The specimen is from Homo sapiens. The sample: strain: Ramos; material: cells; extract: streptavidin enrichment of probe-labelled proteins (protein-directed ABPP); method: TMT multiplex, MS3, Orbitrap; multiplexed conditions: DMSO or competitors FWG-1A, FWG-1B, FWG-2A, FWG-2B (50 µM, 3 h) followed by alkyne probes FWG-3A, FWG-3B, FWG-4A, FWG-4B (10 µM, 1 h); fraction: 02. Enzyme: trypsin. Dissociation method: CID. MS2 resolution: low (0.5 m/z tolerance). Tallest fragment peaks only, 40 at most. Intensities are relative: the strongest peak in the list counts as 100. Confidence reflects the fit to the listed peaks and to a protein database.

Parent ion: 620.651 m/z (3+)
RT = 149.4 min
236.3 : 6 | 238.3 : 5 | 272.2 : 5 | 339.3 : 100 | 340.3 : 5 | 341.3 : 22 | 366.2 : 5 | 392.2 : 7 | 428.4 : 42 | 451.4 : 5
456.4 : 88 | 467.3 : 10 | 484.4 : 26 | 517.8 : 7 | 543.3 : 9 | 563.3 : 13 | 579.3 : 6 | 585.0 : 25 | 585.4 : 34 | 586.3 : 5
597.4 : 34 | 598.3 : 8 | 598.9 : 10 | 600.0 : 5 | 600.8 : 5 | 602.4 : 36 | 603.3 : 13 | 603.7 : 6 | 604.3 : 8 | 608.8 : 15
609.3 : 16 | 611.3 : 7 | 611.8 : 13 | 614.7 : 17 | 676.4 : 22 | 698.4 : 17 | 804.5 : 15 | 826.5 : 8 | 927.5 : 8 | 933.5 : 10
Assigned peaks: 597.4 [y5], 676.4 [b3], 614.7 [parent-H2O 3+], 698.4 [y6], 804.5 [b4], 563.3 [b2], 933.5 [b5], 467.3 [b5 2+], 826.5 [y7], 598.3 [y5 isotope], 927.5 [y8], 517.8 [b6 2+], 579.3 [y5-H2O]
Top candidate: (tmtpro)-EEIQETQTPTHSR - 99%
Modified residues: a TMTpro tag on the N-terminus; Elemental formula: C71[13C]7H127N21[15N]2O29; Precursor neutral mass: 1858.931 Da